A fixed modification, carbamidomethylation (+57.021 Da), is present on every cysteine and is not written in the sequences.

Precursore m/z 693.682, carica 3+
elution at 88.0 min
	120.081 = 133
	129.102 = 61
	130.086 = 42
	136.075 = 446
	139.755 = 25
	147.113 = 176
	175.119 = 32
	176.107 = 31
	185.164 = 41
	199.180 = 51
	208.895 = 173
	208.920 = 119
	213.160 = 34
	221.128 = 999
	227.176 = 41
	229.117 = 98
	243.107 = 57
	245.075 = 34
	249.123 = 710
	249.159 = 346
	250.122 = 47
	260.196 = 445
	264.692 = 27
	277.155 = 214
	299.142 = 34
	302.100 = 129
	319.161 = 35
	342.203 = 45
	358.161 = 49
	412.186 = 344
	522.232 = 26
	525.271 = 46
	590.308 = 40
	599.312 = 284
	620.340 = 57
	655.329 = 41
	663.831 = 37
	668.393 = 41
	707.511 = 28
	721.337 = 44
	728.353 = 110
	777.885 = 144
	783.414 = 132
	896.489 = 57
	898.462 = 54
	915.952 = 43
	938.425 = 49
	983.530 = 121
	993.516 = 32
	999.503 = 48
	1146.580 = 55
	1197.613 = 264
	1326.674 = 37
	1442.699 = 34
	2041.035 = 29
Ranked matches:
1) TFYILDEPTTGLHTDDIK, 99%
Organism: Liquorilactobacillus hordei; Precursor neutral mass: 2078.024 Da; Residues whose order the peaks leave open: T1-F2, P8-T9, G11-L12, H13-D16
Peaks accounted for:
	120.081 = 133 "imm. F"
	129.102 = 61 "y1-H2O"
	130.086 = 42 "y1-NH3"
	136.075 = 446 "imm. Y"
	139.755 = 25 "?"
	147.113 = 176 "y1"
	175.119 = 32 "?"
	176.107 = 31 "?"
	185.164 = 41 "?"
	199.180 = 51 "internal IL-CO"
	208.895 = 173 "?"
	208.920 = 119 "?"
	213.160 = 34 "?"
	221.128 = 999 "a2"
	227.176 = 41 "internal IL"
	229.117 = 98 "internal LD"
	243.107 = 57 "?"
	245.075 = 34 "internal DE"
	249.123 = 710 "b2"
	249.159 = 346 "internal YI-CO"
	250.122 = 47 "?"
	260.196 = 445 "y2"
	264.692 = 27 "?"
	277.155 = 214 "internal YI"
	299.142 = 34 "?"
	302.100 = 129 "?"
	319.161 = 35 "?"
	342.203 = 45 "internal ILD"
	358.161 = 49 "internal LDE"
	412.186 = 344 "b3"
	522.232 = 26 "?"
	525.271 = 46 "b4"
	590.308 = 40 "y11-H2O^2"
	599.312 = 284 "y11^2"
	620.340 = 57 "b5-H2O"
	655.329 = 41 "y12-NH3^2"
	663.831 = 37 "y12^2"
	668.393 = 41 "?"
	707.511 = 28 "?"
	721.337 = 44 "y13^2"
	728.353 = 110 "y6"
	777.885 = 144 "y14^2"
	783.414 = 132 "?"
	896.489 = 57 "?"
	898.462 = 54 "y8"
	915.952 = 43 "y16^2"
	938.425 = 49 "?"
	983.530 = 121 "?"
	993.516 = 32 "?"
	999.503 = 48 "y9"
	1146.580 = 55 "?"
	1197.613 = 264 "y11"
	1326.674 = 37 "y12"
	1442.699 = 34 "?"
	2041.035 = 29 "?"

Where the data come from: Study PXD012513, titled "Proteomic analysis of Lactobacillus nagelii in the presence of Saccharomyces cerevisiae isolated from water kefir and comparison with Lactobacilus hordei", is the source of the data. Conditions of this sample: organism: Liquorilactobacillus hordei; strain: TMW 1.1822; material: whole culture cells; treatment: none (single culture); time: 10 hour; medium: water kefir medium. The digestion used trypsin. Instrument: Q Exactive HF (fragmentation by HCD).